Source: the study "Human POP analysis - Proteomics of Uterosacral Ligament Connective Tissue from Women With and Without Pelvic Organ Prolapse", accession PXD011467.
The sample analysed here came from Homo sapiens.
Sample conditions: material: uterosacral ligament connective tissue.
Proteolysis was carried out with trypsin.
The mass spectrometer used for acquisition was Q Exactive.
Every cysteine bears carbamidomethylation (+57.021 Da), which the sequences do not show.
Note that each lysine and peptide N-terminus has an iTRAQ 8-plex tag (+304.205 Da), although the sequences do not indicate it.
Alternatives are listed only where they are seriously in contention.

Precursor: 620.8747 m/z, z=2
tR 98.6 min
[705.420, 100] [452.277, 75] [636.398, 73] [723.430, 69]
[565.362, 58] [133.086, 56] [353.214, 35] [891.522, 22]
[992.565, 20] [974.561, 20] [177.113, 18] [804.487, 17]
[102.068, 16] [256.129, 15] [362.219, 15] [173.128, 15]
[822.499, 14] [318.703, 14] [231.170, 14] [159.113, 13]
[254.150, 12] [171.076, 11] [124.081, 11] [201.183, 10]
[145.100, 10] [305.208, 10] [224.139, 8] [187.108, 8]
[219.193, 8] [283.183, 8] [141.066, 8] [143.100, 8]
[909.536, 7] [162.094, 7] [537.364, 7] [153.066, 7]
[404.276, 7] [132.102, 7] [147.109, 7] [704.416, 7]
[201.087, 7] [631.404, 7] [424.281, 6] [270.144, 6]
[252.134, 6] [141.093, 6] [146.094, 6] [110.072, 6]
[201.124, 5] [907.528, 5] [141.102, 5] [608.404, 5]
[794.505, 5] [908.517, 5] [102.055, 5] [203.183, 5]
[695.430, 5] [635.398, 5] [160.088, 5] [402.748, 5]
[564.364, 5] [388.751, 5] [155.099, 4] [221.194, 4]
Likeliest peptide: FLASVSTVL - 99%
Calculated monoisotopic mass: 1239.7381 Da; Precursor error: -2.7 ppm; Matched intensity: 56%; Bond coverage: 8 of 8; From protein: Hemoglobin subunit alpha (HBA1, P69905); Organism: Homo sapiens; Termini: one end was not made by the enzyme; Order taken from the database: none
Peak annotations: y1 132.102, int. SV-CO 159.113, int. TV-CO 173.128, int. SV 187.108, int. TV 201.124, y2 231.170, a1 424.281, b1 452.277, a2 537.364, b2 565.362, a3 608.404, b3 636.398, b4-H2O 705.420, b4 723.430, a5 794.505, b5-H2O 804.487, b5 822.499, b6-H2O 891.522, b6 909.536, b7-H2O 992.565